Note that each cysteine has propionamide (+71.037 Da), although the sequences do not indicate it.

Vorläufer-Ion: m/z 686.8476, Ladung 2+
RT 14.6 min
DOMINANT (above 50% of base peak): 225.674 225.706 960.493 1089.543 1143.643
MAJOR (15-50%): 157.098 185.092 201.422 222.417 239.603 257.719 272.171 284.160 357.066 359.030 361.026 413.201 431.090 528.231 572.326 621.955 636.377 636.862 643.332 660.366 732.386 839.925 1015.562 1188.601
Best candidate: SPVEDVCTAKPR (almost certain)
Mods: only the fixed ones
Explained intensity: 41%
Backbone bonds with an ion: 6 of 11
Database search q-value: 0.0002
Protein match: Antithrombin-III (SERPINC1, P41361)
Protein positions: 35-46
Precursor neutral mass: 1371.681 Da
Marked peaks: a2 157.098 | b2 185.092 | y2 272.171 | b3 284.160 | b4 413.201 | b5 528.231 | y11++ 643.332 | y8 960.493 | y9 1089.543 | y10 1188.601

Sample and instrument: The biological material was derived from Mus musculus. Recorded for this sample: strain: C2C12A2 myoblast subclone; material: small extracellular vesicles (exosomes) from culture supernatant; extract: ultracentrifugation exosome pellet, SDS-PAGE in-gel trypsin digest. Digestion enzyme: trypsin. MS instrument: Orbitrap Exploris 240 | fragmentation: HCD.